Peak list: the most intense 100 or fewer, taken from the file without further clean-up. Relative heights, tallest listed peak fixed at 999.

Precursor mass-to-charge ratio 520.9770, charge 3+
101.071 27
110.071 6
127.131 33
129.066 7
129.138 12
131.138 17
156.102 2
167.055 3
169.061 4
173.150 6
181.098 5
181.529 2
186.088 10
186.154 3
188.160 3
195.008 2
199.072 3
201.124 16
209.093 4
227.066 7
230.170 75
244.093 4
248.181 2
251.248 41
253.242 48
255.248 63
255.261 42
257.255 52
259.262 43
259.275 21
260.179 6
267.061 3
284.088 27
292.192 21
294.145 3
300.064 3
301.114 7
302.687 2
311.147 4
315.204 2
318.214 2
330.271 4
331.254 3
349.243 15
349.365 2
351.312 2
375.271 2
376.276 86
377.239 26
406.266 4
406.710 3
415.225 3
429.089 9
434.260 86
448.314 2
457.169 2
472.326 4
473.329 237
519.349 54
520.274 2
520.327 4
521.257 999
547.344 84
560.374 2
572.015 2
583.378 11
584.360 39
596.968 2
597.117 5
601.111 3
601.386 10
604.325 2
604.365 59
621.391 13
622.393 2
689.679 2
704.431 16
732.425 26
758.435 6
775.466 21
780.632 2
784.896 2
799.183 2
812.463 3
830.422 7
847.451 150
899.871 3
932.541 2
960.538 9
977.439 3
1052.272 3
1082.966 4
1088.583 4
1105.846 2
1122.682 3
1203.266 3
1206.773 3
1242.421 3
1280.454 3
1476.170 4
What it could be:
  (+229.16)-FGIGQDIQPK(+229.16) (99%)
Calculated mass: 1559.9077 Da
Precursor mass error: +0.9 ppm
Cleavages seen: 9 of 9
Source protein: 60S ribosomal protein L7a (A0A3Q2E8Q3)
Position in protein: 47-56
Species: Cyprinodon variegatus
Observed mass: 1559.909 Da
Stretches of unproven order: none
Ion assignments: y2+ (473.33); b6+ (847.45); y1+ (376.28); b2+ (434.26); b3+ (547.34); cleaved tag (230.17); b4+ (604.37); a3+ (519.35); y3-NH3+ (584.36); reporter (127.13); imm. Q (101.07); b1+ (377.24); b5+ (732.43); reporter (131.14); a5+ (704.43); a1+ (349.24); reporter (129.14); y3-H2O+ (583.38); y3+ (601.39); int. GQ (186.09); b7+ (960.54); b6-NH3+ (830.42); int. GQD (301.11); int. QD (244.09); a2+ (406.27); a7+ (932.54)

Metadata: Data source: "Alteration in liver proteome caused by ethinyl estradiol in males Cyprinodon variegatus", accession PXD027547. Biological source: Cyprinodon variegatus. Sample details: run type: fraction series; material: liver; sex: male; TMT mix: 5 ethinyl estradiol 100 ng/L pools and 5 solvent control (DMSO) pools; time: 7 days exposure. Proteins were proteolysed with trypsin. The mass spectrometer was LTQ Orbitrap Elite.